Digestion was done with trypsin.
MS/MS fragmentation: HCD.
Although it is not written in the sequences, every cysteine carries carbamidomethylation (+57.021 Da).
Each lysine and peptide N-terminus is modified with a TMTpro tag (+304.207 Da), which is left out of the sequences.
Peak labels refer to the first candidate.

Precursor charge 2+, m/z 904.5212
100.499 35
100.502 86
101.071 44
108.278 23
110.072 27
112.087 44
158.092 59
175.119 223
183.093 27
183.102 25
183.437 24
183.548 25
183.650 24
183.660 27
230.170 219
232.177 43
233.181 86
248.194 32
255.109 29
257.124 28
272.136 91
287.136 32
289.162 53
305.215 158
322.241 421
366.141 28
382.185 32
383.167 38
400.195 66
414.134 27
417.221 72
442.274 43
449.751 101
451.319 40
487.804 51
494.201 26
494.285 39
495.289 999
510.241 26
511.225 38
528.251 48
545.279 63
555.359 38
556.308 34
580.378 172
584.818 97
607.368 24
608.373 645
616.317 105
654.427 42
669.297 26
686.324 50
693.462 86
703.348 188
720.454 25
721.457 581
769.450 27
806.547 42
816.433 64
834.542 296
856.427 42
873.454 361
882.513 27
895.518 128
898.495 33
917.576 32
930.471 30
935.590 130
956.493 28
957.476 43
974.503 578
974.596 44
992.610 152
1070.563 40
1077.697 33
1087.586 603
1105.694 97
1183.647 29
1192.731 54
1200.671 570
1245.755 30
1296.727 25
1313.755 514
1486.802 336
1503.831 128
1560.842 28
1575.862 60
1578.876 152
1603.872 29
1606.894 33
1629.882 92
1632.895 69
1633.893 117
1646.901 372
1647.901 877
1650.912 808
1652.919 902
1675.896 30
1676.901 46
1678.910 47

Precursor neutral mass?
Mass (neutral) 1807.028 Da, computed as (m/z − 1.00728) × 2.

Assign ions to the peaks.
y1 175.119; y2 289.162; y3 417.221; y4 545.279; y5 616.317; y6 703.348; y7 816.433; y8 873.454; y9 974.503; y10 1087.586; y11 1200.671; y12 1313.755; b1 495.289; b2 608.373; b3 721.457; b4 834.542; b5 935.590; b6 992.610; b7 1105.694; b8 1192.731; y1-NH3 158.092; y2-NH3 272.136; y3-NH3 400.195; y4-NH3 528.251; y6-NH3 686.324; y8-NH3 856.427; y9-H2O 956.493; y9-NH3 957.476; y10-NH3 1070.563; y11-NH3 1183.647; y12-NH3 1296.727; b5-H2O 917.576; b6-H2O 974.596; b9-H2O 1245.755; a2 580.378; a3 693.462; a4 806.547; a7 1077.697; p-H2O^2+ 895.518; internal-QQ 257.124; internal-SAQ 287.136; imm Q 101.071; imm R-NH3 112.087; cleaved tag 305.215

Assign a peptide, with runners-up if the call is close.
#1 W[+3.9949]LLLTGISAQQNR (confidence 90%)

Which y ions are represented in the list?
y1, y2, y3, y4, y5, y6, y7, y8, y9, y10, y11 and y12.

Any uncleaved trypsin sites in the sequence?
None.

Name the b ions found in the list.
b1, b2, b3, b4, b5, b6, b7 and b8.

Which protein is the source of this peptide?
Clathrin heavy chain 1 (CLTC, Q00610, Homo sapiens), residues 164 to 176.